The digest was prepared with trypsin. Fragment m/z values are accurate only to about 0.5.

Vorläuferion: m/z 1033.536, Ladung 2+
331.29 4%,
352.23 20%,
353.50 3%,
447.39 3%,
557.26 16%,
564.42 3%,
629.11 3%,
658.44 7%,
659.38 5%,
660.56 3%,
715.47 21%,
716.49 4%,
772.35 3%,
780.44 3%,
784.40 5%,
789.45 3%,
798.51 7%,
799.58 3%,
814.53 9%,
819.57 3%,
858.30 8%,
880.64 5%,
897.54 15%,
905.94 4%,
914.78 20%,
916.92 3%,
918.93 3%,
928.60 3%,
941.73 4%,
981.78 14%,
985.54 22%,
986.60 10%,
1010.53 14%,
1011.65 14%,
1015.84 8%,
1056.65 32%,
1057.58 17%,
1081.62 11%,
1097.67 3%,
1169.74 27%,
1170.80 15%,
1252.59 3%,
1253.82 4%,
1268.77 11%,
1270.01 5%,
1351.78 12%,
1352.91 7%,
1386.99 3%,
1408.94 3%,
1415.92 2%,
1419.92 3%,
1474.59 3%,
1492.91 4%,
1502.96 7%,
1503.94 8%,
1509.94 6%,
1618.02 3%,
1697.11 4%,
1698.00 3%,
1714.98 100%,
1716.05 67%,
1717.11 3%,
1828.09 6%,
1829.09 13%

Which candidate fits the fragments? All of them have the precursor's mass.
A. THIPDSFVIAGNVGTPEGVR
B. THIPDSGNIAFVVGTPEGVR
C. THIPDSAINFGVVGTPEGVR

Final answer: A, THIPDSFVIAGNVGTPEGVR. In terms of matched b and y ions, the counts are 27 for A, 18 for B and 18 for C.

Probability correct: 0.99
Peak annotations: 331.29 y3, 352.23 b3, 557.26 y5, 564.42 b5, 658.44 y6, 715.47 y7, 716.49 y7 isotope, 780.44 b7-H2O, 798.51 b7, 799.58 b7 isotope, 814.53 y8, 897.54 b8, 914.78 y18 2+, 928.60 y9, 985.54 y10, 986.60 y10 isotope, 1010.53 b9, 1056.65 y11, 1057.58 y11 isotope, 1081.62 b10, 1169.74 y12, 1170.80 y12 isotope, 1252.59 b12, 1268.77 y13, 1351.78 b13, 1352.91 b13 isotope, 1408.94 b14, 1415.92 y14, 1492.91 b15-NH3, 1502.96 y15, 1509.94 b15, 1618.02 y16, 1714.98 y17, 1716.05 y17 isotope, 1828.09 y18